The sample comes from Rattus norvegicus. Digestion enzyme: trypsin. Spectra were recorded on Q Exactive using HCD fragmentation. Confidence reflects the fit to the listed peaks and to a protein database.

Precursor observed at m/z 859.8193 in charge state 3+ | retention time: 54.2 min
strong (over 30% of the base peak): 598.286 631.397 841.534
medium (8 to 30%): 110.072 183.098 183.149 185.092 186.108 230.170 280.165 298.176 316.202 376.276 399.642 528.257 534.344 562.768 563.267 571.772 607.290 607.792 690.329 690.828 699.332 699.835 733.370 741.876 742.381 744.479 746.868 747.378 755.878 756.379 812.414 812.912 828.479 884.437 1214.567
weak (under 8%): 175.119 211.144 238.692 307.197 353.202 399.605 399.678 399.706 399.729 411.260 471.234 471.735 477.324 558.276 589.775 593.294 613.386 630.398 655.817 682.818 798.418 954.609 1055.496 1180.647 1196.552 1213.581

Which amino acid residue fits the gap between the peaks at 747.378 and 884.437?
Here the gap is 137.059, a match for histidine (H) with its residue mass of 137.059.

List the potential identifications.
[+229.1629]-TSNSQHGNSAPSLLIPLPGTK[+229.1629] - 99%

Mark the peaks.
- 110.072: immonium H
- 183.149: internal IP-CO
- 185.092: internal PS
- 211.144: internal IP
- 230.170: whole tag
- 280.165: internal PSL-H2O
- 298.176: internal PSL
- 307.197: y4-H2O++
- 316.202: y4++
- 376.276: y1
- 411.260: internal PSLL
- 471.234: b7++
- 471.735: b7++ isotope
- 477.324: y2
- 528.257: b8++
- 534.344: y3
- 562.768: b9-H2O++
- 563.267: b9-H2O++ isotope
- 571.772: b9++
- 598.286: b10-H2O++
- 607.290: b10++
- 607.792: b10++ isotope
- 613.386: y4-H2O
- 631.397: y4
- 655.817: b11++
- 690.329: b12-H2O++
- 690.828: b12-NH3++
- 699.332: b12++
- 699.835: b12++ isotope
- 744.479: y5
- 746.868: b13-H2O++
- 747.378: b5
- 755.878: b13++
- 756.379: b13++ isotope
- 812.414: b14++
- 812.912: b14++ isotope
- 841.534: y6
- 884.437: b6
- 954.609: y7
- 1055.496: b8
- 1196.552: b10-NH3
- 1213.581: b10

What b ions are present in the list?
b5, b6, b7, b8, b9, b10, b11, b12, b13 and b14.

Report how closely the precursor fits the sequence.
With a calculated m/z of 859.8182, the error comes to +1.3 ppm.

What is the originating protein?
Synergin gamma (Synrg, Q9JKC9), residues 584 to 604.